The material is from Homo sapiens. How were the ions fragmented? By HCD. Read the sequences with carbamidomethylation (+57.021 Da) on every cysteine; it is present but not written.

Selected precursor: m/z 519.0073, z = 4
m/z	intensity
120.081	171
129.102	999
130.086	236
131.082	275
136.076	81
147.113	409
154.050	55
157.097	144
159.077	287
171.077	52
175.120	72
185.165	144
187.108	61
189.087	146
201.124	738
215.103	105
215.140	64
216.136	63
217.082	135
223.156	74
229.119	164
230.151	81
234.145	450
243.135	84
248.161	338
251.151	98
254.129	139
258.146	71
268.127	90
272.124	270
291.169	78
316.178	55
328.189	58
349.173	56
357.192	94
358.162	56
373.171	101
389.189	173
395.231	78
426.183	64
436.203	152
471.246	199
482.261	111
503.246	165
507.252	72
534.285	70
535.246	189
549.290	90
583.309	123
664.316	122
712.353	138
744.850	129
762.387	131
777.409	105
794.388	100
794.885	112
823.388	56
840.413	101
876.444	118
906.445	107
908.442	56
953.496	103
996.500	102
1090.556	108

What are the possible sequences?
1) TGVDIVM(ox)NHHLQETSFTK - confident

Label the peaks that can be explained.
- 129.102: y1-H2O
- 147.113: y1
- 248.161: y2
- 159.077: b2
- 131.082: a2
- 272.124: int(GVD)
- 130.086: y1-NH3
- 120.081: imm F
- 712.353: y6
- 762.387: y13-CH4SO^2
- 744.850: y12^2
- 583.309: y5
- 876.444: y15-CH4SO^2
- 794.885: y13^2 isotope
- 482.261: y4
- 1090.556: y9
- 953.496: y8
- 840.413: y7
- 373.171: b4
- 794.388: y13^2
- 230.151: a3
- 395.231: y3
- 258.146: b3
- 328.189: int(VDI)
- 908.442: y15^2
- 823.388: y7-NH3
Likely co-fragmented peptide: HLM(ox)HLELDISDSK/3 at m/z 518.59, with y2 234.145, b2 251.151, y3 349.173, y4 436.203, b4 535.246, y5 549.290, y6 664.316, y8 906.445